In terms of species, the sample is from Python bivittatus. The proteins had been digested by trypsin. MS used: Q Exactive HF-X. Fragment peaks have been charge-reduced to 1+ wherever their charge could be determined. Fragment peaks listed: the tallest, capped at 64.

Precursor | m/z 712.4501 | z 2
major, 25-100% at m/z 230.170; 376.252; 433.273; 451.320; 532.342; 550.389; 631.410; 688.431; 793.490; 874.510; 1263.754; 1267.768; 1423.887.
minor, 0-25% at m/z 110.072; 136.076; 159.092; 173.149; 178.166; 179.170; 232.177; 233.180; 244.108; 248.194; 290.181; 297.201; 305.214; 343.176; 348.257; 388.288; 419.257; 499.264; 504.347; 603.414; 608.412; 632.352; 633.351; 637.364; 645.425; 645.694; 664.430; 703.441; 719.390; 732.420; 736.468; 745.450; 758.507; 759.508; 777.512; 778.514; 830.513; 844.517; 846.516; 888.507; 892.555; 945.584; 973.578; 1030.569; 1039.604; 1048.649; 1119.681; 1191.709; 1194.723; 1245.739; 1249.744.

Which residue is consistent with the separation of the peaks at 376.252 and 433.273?
The gap equals 57.021 and corresponds to glycine (G), which has a residue mass of 57.021.

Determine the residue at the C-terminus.
K, lysine.

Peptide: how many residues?
Its length is 8 residues.

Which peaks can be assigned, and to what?
m/z 159.092: imm. W
m/z 244.108: internal GW
m/z 305.214: cleaved tag
m/z 343.176: internal VGW
m/z 348.257: a1
m/z 376.252: b1
m/z 433.273: b2
m/z 451.320: y1
m/z 504.347: a3
m/z 532.342: b3
m/z 550.389: y2
m/z 603.414: a4
m/z 631.410: b4
m/z 688.431: b5
m/z 703.441: parent-H2O++
m/z 736.468: y3
m/z 793.490: y4
m/z 846.516: a6
m/z 874.510: b6
m/z 892.555: y5
m/z 945.584: a7
m/z 973.578: b7
m/z 1048.649: y7
m/z 1423.887: parent

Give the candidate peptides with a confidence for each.
[+304.2071]-AGVVGWVK[+304.2071]
Match confidence: firm, 99%

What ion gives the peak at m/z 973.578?
mz=973.578; ion=b7; description=the first 7 residues (AGVVGWV), charge 1+